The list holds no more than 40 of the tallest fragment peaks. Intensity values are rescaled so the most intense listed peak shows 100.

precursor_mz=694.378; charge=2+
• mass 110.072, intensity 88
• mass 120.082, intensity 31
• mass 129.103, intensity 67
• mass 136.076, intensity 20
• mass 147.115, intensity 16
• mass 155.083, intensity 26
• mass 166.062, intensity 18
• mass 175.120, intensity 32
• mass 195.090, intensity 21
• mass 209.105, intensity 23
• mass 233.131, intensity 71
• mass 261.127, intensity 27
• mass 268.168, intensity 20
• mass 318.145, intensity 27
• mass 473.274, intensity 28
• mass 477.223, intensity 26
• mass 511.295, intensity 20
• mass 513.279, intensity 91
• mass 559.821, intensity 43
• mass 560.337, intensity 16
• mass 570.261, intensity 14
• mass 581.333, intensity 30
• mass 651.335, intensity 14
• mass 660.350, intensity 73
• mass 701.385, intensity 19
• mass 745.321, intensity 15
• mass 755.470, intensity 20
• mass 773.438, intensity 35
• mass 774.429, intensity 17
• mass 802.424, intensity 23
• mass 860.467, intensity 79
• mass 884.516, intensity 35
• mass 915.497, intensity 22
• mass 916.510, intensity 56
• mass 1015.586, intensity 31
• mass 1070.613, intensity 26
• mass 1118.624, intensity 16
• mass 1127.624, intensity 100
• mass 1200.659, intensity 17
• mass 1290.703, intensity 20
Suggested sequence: PYGPLSIFPPGSR
Confidence: 99%
Calculated monoisotopic mass: 1386.7296 Da
Matched intensity: 49%
Protein: Ferrous iron transport protein A (C3Y92_08990, A0A4V0YQS8)
Identified fragments:
• mass 110.072, intensity 88, assignment none
• mass 120.082, intensity 31, assignment imm. F
• mass 129.103, intensity 67, assignment none
• mass 136.076, intensity 20, assignment imm. Y
• mass 147.115, intensity 16, assignment none
• mass 155.083, intensity 26, assignment internal GP
• mass 166.062, intensity 18, assignment none
• mass 175.120, intensity 32, assignment y1
• mass 195.090, intensity 21, assignment none
• mass 209.105, intensity 23, assignment none
• mass 233.131, intensity 71, assignment a2
• mass 261.127, intensity 27, assignment b2
• mass 268.168, intensity 20, assignment internal GPL
• mass 318.145, intensity 27, assignment b3
• mass 473.274, intensity 28, assignment none
• mass 477.223, intensity 26, assignment none
• mass 511.295, intensity 20, assignment none
• mass 513.279, intensity 91, assignment y5
• mass 559.821, intensity 43, assignment none
• mass 560.337, intensity 16, assignment none
• mass 570.261, intensity 14, assignment none
• mass 581.333, intensity 30, assignment none
• mass 651.335, intensity 14, assignment none
• mass 660.350, intensity 73, assignment y6
• mass 701.385, intensity 19, assignment none
• mass 745.321, intensity 15, assignment none
• mass 755.470, intensity 20, assignment none
• mass 773.438, intensity 35, assignment y7
• mass 774.429, intensity 17, assignment none
• mass 802.424, intensity 23, assignment none
• mass 860.467, intensity 79, assignment y8
• mass 884.516, intensity 35, assignment none
• mass 915.497, intensity 22, assignment none
• mass 916.510, intensity 56, assignment none
• mass 1015.586, intensity 31, assignment none
• mass 1070.613, intensity 26, assignment y10
• mass 1118.624, intensity 16, assignment none
• mass 1127.624, intensity 100, assignment y11
• mass 1200.659, intensity 17, assignment none
• mass 1290.703, intensity 20, assignment y12

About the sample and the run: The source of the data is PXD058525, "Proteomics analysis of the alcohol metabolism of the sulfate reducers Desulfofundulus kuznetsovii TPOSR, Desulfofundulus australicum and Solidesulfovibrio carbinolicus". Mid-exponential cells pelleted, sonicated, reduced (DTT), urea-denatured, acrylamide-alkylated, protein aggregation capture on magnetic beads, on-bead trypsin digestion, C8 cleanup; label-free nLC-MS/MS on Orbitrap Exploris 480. Experimental condition: material: cells; genotype: wild type; treatment: electron donor: methanol; dose: 20 mM; medium: sulfate basal medium with cobalt and vitamin B12; time: mid-exponential phase. Cleavage enzyme: trypsin. Fragmentation by HCD; spectra measured on Orbitrap Exploris 480.